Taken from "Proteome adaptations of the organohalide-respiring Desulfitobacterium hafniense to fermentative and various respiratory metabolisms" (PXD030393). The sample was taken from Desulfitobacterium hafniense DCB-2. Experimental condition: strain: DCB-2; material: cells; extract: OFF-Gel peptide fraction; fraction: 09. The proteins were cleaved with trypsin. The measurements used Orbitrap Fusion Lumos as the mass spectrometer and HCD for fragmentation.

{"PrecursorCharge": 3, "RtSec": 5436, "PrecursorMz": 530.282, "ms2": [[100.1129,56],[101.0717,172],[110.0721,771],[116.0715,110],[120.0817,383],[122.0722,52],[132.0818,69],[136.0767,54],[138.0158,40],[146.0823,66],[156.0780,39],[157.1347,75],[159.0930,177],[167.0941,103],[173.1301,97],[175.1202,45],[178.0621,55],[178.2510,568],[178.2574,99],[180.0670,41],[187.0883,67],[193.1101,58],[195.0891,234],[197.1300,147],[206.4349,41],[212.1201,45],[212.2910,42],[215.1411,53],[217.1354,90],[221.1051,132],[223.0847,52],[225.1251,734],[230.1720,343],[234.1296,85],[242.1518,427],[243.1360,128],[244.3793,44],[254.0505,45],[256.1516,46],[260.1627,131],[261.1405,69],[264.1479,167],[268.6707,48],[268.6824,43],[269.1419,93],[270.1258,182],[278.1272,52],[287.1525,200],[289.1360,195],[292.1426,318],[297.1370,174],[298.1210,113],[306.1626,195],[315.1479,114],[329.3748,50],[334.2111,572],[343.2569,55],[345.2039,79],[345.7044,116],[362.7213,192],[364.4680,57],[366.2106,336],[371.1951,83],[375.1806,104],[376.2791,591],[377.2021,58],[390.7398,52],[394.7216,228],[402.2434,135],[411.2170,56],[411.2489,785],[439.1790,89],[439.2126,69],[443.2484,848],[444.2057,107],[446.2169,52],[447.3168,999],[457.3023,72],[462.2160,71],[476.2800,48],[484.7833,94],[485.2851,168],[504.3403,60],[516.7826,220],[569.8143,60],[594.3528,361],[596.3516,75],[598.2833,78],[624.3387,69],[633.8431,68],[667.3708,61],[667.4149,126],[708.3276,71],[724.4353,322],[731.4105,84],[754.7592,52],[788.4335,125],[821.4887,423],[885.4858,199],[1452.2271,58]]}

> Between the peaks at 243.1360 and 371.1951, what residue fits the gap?
Gap of 128.0591 observed, consistent with residue mass 128.0586 for glutamine (Q).

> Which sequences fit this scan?
1. [+42.0106]-SIQWFPGHM[+15.9949]AK[+229.1629] (0.99)

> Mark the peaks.
447.3168 is y2, 443.2484 is y6++, 411.2489 is y6-CH4SO++, 110.0721 is immonium H, 225.1251 is b2-H2O, 376.2791 is y1, 334.2111 is y4-CH4SO++, 821.4887 is y6-CH4SO, 120.0817 is immonium F, 594.3528 is y3, 230.1720 is cleaved tag, 366.2106 is y4++, 724.4353 is y5-CH4SO, 292.1426 is int PGH, 394.7216 is y5++, 516.7826 is y7++, 885.4858 is y6, 362.7213 is y5-CH4SO++, 159.0930 is immonium W, 101.0717 is immonium Q, 243.1360 is b2, 667.4149 is y4-CH4SO, 788.4335 is y5, 484.7833 is y7-CH4SO++, 439.1790 is int PGHM[+15.9949], 731.4105 is y4, 371.1951 is b3, 462.2160 is int QWF, 439.2126 is int FPGH, 215.1411 is a2

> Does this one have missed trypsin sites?
None present.